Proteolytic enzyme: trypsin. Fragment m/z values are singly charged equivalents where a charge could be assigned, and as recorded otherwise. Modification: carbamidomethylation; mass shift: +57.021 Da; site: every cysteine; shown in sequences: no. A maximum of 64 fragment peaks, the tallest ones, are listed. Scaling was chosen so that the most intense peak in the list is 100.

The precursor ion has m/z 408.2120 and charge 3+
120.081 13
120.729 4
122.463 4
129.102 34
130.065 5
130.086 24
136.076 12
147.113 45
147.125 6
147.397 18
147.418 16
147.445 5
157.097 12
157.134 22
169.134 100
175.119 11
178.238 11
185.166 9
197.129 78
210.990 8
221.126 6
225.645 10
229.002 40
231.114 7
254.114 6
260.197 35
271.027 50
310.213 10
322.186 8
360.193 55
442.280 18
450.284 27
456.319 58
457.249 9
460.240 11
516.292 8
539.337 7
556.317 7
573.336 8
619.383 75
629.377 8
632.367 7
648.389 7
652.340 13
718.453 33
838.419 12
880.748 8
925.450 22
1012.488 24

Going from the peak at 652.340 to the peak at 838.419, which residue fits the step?
gap=186.079; residue=tryptophan (W); residue mass=186.079

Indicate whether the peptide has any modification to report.
No modification to report.

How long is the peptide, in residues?
The peptide has 10 residues.

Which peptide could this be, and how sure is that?
IPSSWSDFRK, probability 99%

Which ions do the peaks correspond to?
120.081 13 immonium F
120.729 4 ?
122.463 4 ?
129.102 34 y1-H2O
130.065 5 ?
130.086 24 y1-NH3
136.076 12 ?
147.113 45 y1
147.125 6 ?
147.397 18 ?
147.418 16 ?
147.445 5 ?
157.097 12 ?
157.134 22 ?
169.134 100 ?
175.119 11 ?
178.238 11 ?
185.166 9 ?
197.129 78 ?
210.990 8 ?
221.126 6 ?
225.645 10 y3^2
229.002 40 ?
231.114 7 ?
254.114 6 ?
260.197 35 ?
271.027 50 ?
310.213 10 ?
322.186 8 ?
360.193 55 ?
442.280 18 ?
450.284 27 y3
456.319 58 ?
457.249 9 ?
460.240 11 ?
516.292 8 ?
539.337 7 ?
556.317 7 ?
573.336 8 ?
619.383 75 ?
629.377 8 ?
632.367 7 ?
648.389 7 ?
652.340 13 y5
718.453 33 ?
838.419 12 y6
880.748 8 ?
925.450 22 y7
1012.488 24 y8

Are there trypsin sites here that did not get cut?
No cut occurred after R9, so the count is 1.

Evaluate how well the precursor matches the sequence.
Using the theoretical m/z of 408.2120, one obtains an error of 0.0 ppm.

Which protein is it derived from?
Angiotensin-converting enzyme isoform X1 (LOC118269616, A0A9R0F7G4, Spodoptera frugiperda), residues 511 to 520 (not unique: other genes encoding it, 2).

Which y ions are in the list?
y1, y3, y5, y6, y7 and y8.